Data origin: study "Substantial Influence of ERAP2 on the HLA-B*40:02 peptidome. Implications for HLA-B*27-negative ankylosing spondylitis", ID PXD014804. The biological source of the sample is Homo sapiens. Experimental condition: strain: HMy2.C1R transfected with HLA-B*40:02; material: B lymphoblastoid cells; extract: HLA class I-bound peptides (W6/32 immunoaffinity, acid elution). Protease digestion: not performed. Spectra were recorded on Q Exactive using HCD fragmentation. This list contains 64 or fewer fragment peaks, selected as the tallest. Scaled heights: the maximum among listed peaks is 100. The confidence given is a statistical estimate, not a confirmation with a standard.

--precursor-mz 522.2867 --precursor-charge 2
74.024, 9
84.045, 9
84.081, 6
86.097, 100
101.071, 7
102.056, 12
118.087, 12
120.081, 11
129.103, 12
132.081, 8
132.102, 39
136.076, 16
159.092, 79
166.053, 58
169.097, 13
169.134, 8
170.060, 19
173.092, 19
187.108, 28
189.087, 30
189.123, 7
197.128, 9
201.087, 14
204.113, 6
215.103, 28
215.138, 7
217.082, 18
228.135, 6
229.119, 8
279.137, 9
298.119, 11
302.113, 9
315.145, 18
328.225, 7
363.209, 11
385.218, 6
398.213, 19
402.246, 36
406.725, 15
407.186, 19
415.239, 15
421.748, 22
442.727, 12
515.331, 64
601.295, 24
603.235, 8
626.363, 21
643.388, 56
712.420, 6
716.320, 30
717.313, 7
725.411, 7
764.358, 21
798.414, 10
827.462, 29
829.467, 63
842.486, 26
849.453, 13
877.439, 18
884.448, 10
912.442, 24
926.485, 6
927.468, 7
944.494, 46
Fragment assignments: 118.087 is y1+ +V; 402.246 is y3+ +RQ; 515.331 is y4+ +I; 643.388 is y5+ +Q; 829.467 is y6+ +W; 415.239 is y6++; 944.494 is y7+ +D; 215.103 is b2+ +VD; 926.485 is b7+; 228.135 is y2-H2O+; 229.119 is y2-NH3+; 385.218 is y3-NH3+; 626.363 is y5-NH3+; 406.725 is y6-NH3++; 927.468 is y7-NH3+; 187.108 is a2+; 302.113 is int(DW); 315.145 is int(WQ); 84.045 is imm. Q-NH3; 86.097 is imm. L/I; 101.071 is imm. Q; 159.092 is imm. W
Peptide: VDWQIRQV [0.99]
Mods: none
Calculated monoisotopic mass: 1042.5560 Da
Intensity explained: 49%
From protein: Argininosuccinate lyase (ASL, P04424)
Residues: 448-455
Protein's organism: Homo sapiens